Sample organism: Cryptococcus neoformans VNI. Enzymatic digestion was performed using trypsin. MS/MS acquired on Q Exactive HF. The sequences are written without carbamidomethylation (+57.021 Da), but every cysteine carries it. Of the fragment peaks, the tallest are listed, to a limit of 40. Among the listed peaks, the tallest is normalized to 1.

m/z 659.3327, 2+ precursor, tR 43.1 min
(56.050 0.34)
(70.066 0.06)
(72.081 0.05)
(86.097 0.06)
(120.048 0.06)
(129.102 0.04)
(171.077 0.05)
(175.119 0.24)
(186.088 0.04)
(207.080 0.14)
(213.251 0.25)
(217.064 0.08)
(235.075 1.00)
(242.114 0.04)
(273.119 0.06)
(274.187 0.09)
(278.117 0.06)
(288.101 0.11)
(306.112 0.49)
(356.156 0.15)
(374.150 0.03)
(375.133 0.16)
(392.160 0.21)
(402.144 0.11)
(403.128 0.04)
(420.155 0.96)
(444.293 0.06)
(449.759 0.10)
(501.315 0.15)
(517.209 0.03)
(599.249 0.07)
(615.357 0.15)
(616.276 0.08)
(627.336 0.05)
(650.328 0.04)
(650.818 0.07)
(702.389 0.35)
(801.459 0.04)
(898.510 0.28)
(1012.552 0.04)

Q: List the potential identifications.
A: {"M(+15.99)SANPVSNGGLVR": "99%"}

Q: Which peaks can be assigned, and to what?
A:
70.07 Imm-P
72.08 Imm-V
86.10 Imm-L/I
120.05 a1
171.08 b2-CH4SO
175.12 y1
186.09 internal AN
207.08 a2
217.06 b2-H2O
235.08 b2
242.11 b3-CH4SO
273.12 internal SAN
274.19 y2
278.12 a3
288.10 b3-H2O
306.11 b3
356.16 b4-CH4SO
392.16 a4
402.14 b4-H2O
403.13 b4-NH3
420.16 b4
444.29 y4
449.76 y9 2+
501.32 y5
517.21 b5
599.25 b6-NH3
615.36 y6
616.28 b6
627.34 parent-CH4SO 2+
650.33 parent-H2O 2+
650.82 parent-NH3 2+
702.39 y7
801.46 y8
898.51 y9
1012.55 y10

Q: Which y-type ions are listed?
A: y1, y2, y4, y5, y6, y7, y8, y9 and y10.

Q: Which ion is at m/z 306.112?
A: It is b3 at m/z 306.112: the first 3 residues (MSA), charge 1+.

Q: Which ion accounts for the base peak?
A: The peak at m/z 235.075 is the ion b2, which here means the first 2 residues (MS), charge 1+.

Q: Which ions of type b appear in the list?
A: b2, b3, b4, b5 and b6.